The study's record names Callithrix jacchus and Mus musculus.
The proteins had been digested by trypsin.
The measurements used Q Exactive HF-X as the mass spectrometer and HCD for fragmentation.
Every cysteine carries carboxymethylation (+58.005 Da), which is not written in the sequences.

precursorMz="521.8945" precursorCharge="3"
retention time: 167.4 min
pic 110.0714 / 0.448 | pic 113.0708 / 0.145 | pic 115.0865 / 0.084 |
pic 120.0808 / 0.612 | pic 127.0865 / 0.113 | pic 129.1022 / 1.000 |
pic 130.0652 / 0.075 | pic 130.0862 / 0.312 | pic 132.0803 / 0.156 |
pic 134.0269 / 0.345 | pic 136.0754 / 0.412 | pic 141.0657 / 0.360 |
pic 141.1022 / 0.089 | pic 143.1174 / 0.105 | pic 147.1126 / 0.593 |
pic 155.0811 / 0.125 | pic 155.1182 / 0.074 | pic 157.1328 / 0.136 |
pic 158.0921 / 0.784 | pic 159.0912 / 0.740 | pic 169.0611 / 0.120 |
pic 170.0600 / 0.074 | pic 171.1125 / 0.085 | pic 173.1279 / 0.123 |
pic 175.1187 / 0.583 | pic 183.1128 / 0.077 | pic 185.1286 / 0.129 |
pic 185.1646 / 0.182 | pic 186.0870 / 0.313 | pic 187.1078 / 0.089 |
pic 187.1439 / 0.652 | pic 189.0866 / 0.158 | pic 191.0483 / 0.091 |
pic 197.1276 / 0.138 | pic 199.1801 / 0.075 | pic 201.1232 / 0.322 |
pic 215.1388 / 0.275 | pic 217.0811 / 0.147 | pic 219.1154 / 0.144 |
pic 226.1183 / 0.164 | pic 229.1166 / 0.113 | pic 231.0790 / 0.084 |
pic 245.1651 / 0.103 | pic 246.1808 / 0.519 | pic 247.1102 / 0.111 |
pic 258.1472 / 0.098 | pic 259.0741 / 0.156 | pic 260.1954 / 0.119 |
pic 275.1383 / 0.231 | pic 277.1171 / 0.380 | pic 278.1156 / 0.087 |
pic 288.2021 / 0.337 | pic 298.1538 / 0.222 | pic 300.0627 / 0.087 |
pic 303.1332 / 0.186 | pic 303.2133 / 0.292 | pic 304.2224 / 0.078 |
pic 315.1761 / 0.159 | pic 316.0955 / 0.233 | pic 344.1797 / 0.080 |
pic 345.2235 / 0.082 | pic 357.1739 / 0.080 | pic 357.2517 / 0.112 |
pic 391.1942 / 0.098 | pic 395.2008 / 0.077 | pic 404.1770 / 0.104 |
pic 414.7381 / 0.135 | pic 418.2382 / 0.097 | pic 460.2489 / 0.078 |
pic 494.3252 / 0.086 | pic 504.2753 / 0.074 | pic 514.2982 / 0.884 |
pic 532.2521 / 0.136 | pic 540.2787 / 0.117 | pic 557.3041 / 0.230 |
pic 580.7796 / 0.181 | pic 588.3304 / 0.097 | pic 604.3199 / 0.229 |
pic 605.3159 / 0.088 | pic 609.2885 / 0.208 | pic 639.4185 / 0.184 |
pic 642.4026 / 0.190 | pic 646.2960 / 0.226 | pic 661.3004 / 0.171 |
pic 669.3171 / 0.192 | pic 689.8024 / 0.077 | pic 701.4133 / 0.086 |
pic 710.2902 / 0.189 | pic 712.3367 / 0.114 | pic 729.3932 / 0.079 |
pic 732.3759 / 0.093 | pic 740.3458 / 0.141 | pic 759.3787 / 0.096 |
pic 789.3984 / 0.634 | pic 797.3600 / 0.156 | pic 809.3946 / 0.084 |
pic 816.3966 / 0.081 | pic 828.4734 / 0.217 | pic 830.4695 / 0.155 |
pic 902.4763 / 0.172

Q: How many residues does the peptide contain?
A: Its length is 13 residues.

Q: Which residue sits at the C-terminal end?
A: The residue is lysine (K).

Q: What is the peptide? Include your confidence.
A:
#1 NACGPCIGQWDRK	99%

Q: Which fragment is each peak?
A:
m/z 129.10: y1-H2O
m/z 158.09: a2
m/z 159.09: imm. W
m/z 789.40: y6
m/z 147.11: y1
m/z 186.09: b2
m/z 130.09: y1-NH3
m/z 303.21: y2
m/z 316.10: CGP internal
m/z 604.32: y4
m/z 609.29: y10++
m/z 580.78: y9++
m/z 902.48: y7
m/z 532.25: y8++
m/z 169.06: b2-NH3
m/z 418.24: y3
m/z 732.38: y5
m/z 689.80: y11++
m/z 395.20: y6++

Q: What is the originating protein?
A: Aconitate hydratase, mitochondrial (Aco2, Q99KI0, Mus musculus), residues 446 to 458; number of other genes with the same peptide: 1.

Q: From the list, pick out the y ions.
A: y1, y2, y3, y4, y5, y6, y7, y8, y9, y10 and y11.

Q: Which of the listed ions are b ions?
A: b2.